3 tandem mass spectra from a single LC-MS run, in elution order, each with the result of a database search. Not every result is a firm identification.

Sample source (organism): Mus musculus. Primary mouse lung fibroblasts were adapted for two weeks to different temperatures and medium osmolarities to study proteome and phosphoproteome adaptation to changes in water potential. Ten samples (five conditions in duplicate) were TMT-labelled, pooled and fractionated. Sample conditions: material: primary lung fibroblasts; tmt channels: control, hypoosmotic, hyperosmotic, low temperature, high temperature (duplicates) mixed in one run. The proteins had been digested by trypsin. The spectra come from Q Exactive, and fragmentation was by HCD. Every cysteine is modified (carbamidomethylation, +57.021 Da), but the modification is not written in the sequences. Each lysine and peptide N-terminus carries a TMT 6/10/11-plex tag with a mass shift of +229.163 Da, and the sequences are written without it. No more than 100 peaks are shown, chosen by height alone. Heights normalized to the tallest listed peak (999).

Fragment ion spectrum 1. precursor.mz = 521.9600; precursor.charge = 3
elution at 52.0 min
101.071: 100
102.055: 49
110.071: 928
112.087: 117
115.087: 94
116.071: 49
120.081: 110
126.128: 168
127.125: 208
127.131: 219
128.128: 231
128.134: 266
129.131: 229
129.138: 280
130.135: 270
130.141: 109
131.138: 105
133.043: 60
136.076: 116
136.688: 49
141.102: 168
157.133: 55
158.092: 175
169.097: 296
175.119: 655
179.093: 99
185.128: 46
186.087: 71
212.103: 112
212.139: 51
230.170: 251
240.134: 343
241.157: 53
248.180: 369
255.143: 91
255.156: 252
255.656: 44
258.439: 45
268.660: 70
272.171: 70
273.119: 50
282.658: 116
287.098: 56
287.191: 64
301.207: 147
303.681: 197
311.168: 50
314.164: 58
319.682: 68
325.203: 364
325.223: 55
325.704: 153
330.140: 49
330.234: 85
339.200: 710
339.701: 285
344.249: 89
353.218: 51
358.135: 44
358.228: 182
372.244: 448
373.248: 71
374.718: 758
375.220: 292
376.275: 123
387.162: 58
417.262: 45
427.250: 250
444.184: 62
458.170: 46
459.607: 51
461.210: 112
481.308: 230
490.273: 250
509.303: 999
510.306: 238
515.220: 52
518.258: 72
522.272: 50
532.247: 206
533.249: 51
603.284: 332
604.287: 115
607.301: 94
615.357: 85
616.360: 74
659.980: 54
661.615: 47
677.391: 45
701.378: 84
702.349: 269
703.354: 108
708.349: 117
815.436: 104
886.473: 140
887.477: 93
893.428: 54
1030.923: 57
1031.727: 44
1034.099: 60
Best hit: AAHPAAIVAAGGGDR picked at isotope +1
Reliability: almost certain
Peak annotations: 175.119 -> y1; 461.210 -> y5; 532.247 -> y6; 603.284 -> y7; 702.349 -> y8; 815.436 -> y9; 886.473 -> y10; 301.207 -> b1; 372.244 -> b2; 509.303 -> b3; 255.156 -> b3^2; 303.681 -> b4^2; 677.391 -> b5; 339.200 -> b5^2; 374.718 -> b6^2; 158.092 -> y1-NH3; 273.119 -> y2-NH3; 330.140 -> y3-NH3; 387.162 -> y4-NH3; 444.184 -> y5-NH3; 515.220 -> y6-NH3; 344.249 -> a2; 481.308 -> a3; 141.102 -> internal PA-CO; 157.133 -> internal AI-CO; 169.097 -> internal PA; 185.128 -> internal AI; 186.087 -> internal AGG; 240.134 -> internal PAA; 287.098 -> internal GGGD; 353.218 -> internal PAAI; 110.071 -> immonium H; 112.087 -> immonium R-NH3; 230.170 -> whole tag; 126.128 -> reporter; 127.125 -> reporter; 127.131 -> reporter; 128.128 -> reporter; 128.134 -> reporter; 129.131 -> reporter; 129.138 -> reporter; 130.135 -> reporter; 130.141 -> reporter; 131.138 -> reporter; 255.656 -> b3^2 M+1; 339.701 -> b5^2 M+1; 373.248 -> b2 M+1; 375.220 -> b6^2 M+1; 510.306 -> b3 M+1; 533.249 -> y6 M+1; 604.287 -> y7 M+1; 703.354 -> y8 M+1; 887.477 -> y10 M+1

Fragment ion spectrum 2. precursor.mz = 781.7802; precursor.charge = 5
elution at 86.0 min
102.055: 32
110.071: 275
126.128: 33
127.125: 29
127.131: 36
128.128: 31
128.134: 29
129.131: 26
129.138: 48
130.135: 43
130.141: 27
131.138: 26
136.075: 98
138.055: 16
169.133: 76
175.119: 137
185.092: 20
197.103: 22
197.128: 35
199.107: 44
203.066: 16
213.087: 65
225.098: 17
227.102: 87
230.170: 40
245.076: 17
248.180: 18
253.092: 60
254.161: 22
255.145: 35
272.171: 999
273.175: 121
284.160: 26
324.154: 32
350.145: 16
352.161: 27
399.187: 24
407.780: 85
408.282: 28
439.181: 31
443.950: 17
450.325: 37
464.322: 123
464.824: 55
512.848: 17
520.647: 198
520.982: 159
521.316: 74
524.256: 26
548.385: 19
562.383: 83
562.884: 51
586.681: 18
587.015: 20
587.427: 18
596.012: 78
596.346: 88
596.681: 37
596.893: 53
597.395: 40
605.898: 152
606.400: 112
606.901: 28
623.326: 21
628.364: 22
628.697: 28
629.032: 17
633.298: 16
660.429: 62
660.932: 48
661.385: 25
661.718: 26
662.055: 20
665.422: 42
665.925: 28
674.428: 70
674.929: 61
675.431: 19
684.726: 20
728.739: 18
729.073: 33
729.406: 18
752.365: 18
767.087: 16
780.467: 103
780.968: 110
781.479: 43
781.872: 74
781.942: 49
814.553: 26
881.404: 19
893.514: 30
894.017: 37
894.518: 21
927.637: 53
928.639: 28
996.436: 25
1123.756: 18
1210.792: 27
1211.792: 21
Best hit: KVQIPVSHPDPEPVSDNEDDSYDEEVHDPR picked at isotope +2
Reliability: highly likely
Alternatives: KVQIPVSHPDPEPVSDN(deam)EDDSYDEEVHDPR picked at isotope +1 [less likely]
A deamidated peptide is hard to tell from a heavier isotope of the unmodified one.
Peak annotations (best match): 175.119 -> y1; 272.171 -> y2; 524.256 -> y4; 623.326 -> y5; 752.365 -> y6; 881.404 -> y7; 996.436 -> y8; 587.427 -> b1; 814.553 -> b3; 407.780 -> b3^2; 927.637 -> b4; 464.322 -> b4^2; 512.848 -> b5^2; 1123.756 -> b6; 562.383 -> b6^2; 1210.792 -> b7; 605.898 -> b7^2; 674.428 -> b8^2; 520.647 -> b10^3; 893.514 -> b12^2; 596.012 -> b12^3; 628.364 -> b13^3; 661.385 -> b14^3; 728.739 -> b16^3; 254.161 -> y2-H2O; 255.145 -> y2-NH3; 596.893 -> b7-H2O^2; 665.422 -> b8-H2O^2; 169.133 -> internal PV-CO; 185.092 -> internal PD-CO; 197.103 -> internal SH-CO; 197.128 -> internal PV; 199.107 -> internal PE-CO; 203.066 -> internal SD; 213.087 -> internal PD; 225.098 -> internal SH; 227.102 -> internal PE; 245.076 -> internal ED; 253.092 -> internal HD; 284.160 -> internal PVS; 324.154 -> internal PEP; 350.145 -> internal HPD; 352.161 -> internal VHD; 399.187 -> internal PVSD; 439.181 -> internal PDPE; 633.298 -> internal PVSHPD; 102.055 -> immonium E; 110.071 -> immonium H; 136.075 -> immonium Y; 230.170 -> whole tag; 126.128 -> reporter; 127.125 -> reporter; 127.131 -> reporter; 128.128 -> reporter; 128.134 -> reporter; 129.131 -> reporter; 129.138 -> reporter; 130.135 -> reporter; 130.141 -> reporter; 131.138 -> reporter; 273.175 -> y2 M+1; 408.282 -> b3^2 M+1; 464.824 -> b4^2 M+1; 520.982 -> b10^3 M+1; 521.316 -> b10^3 M+2; 562.884 -> b6^2 M+1; 596.346 -> b12^3 M+1; 596.681 -> b12^3 M+2; 597.395 -> b7-H2O^2 M+1; 606.400 -> b7^2 M+1; 606.901 -> b7^2 M+2; 628.697 -> b13^3 M+1; 629.032 -> b13^3 M+2; 661.718 -> b14^3 M+1; 662.055 -> b14^3 M+2; 665.925 -> b8-H2O^2 M+1; 674.929 -> b8^2 M+1; 675.431 -> b8^2 M+2; 729.073 -> b16^3 M+1; 729.406 -> b16^3 M+2; 894.017 -> b12^2 M+1; 894.518 -> b12^2 M+2; 928.639 -> b4 M+1; 1211.792 -> b7 M+1

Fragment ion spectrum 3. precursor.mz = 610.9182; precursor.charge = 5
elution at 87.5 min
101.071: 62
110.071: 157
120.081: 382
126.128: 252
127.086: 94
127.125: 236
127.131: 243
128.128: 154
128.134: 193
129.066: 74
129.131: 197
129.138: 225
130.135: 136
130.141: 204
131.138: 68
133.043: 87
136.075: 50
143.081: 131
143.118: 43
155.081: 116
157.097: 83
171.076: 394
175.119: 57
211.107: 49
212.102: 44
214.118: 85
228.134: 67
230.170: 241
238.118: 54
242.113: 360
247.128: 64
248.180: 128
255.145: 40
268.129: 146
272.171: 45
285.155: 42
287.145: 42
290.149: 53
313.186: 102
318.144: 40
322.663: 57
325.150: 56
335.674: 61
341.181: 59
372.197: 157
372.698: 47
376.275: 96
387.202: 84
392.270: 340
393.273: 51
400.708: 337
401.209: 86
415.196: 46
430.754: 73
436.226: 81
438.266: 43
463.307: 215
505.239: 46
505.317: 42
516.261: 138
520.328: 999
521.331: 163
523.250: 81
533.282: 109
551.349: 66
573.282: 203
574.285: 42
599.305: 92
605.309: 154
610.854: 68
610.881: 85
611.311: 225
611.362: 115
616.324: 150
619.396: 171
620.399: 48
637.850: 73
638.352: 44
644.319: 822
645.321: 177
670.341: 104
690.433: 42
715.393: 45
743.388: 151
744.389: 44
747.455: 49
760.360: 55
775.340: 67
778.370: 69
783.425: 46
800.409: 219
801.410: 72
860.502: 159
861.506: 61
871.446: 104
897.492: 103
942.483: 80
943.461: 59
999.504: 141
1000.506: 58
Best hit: no confident match